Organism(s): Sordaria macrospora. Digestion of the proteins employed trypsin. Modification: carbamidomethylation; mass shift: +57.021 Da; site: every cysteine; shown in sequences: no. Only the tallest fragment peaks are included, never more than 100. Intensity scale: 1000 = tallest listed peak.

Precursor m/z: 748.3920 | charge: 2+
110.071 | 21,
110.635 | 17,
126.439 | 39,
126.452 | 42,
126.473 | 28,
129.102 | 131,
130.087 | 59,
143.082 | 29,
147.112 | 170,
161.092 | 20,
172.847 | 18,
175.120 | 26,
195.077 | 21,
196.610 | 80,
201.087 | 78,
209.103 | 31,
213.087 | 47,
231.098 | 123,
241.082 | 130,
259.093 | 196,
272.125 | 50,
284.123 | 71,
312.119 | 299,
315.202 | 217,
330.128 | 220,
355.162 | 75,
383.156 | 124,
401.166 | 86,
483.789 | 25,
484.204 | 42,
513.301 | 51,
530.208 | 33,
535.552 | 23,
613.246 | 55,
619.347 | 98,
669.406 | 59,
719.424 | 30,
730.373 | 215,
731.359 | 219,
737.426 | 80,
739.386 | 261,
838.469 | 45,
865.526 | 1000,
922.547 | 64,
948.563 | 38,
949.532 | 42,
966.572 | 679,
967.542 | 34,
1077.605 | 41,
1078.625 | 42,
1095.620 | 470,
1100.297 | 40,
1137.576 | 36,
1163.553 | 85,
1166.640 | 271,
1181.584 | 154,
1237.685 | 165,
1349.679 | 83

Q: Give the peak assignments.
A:
129.102,y1-H2O+
130.087,y1-NH3+
143.082,internal AA
147.112,y1+
201.087,internal EA
231.098,a2+
241.082,b2-H2O+
259.093,b2+
272.125,internal EAA
312.119,b3-H2O+
315.202,y3+
330.128,b3+
383.156,b4-H2O+
401.166,b4+
483.789,y9++
513.301,y5+
530.208,b5+
613.246,b6-H2O+
619.347,y12++
669.406,y6+
739.386,precursor-H2O++
865.526,y8+
948.563,y9-H2O+
949.532,y9-NH3+
966.572,y9+
1077.605,y10-H2O+
1095.620,y10+
1163.553,b11-H2O+
1166.640,y11+
1181.584,b11+
1237.685,y12+
1349.679,b13+

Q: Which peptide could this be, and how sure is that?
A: EEAAETPVRPTPAK
Match confidence: 99%